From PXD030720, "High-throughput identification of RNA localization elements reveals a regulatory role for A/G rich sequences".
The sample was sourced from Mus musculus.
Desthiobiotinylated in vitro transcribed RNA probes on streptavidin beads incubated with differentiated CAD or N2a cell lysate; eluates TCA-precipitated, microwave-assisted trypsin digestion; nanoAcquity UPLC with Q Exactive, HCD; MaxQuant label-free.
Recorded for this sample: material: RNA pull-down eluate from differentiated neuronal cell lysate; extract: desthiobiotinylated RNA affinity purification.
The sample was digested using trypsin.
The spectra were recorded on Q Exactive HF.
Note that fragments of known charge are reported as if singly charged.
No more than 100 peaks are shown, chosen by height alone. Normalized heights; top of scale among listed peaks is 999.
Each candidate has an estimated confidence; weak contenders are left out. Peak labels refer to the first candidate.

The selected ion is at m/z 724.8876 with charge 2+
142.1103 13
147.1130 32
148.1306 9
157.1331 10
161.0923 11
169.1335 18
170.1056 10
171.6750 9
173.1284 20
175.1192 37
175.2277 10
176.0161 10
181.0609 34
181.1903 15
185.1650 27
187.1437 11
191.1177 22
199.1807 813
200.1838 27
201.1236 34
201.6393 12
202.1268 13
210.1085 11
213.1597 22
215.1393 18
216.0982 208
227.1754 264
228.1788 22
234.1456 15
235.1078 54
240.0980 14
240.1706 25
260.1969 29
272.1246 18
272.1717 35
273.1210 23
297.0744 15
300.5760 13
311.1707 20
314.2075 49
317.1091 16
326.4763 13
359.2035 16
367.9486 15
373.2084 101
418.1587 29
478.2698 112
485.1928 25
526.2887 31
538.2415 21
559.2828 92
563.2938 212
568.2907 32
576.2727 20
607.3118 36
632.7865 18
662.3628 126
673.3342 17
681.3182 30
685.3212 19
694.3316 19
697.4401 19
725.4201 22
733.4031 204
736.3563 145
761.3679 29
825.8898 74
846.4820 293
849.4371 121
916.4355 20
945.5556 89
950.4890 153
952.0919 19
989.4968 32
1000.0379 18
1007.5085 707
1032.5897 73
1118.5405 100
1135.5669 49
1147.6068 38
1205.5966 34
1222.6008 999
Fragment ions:
147.1130,y1 +K
260.1969,y2 +L
478.2698,y4 +SM
607.3118,y5 +E
736.3563,y6 +E
849.4371,y7 +I
950.4890,y8 +T
1007.5085,y9 +G
1135.5669,y10 +Q
568.2907,y10(2+)
1222.6008,y11 +S
227.1754,b2 +LI
314.2075,b3 +S
989.4968,y9-H2O
1118.5405,y10-NH3
559.2828,y10-H2O(2+)
199.1807,a2
173.1284,internal IS-CO
187.1437,internal TI-CO
201.1236,internal IS
215.1393,internal TI
216.0982,internal SQ
273.1210,internal SQG
200.1838,a2 iso1
228.1788,b2 iso1
Proposed peptide: LISQGTIEESMLK
Match probability: 99%
Theoretical neutral mass: 1447.7592 Da; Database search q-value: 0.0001; Taxon: Mus musculus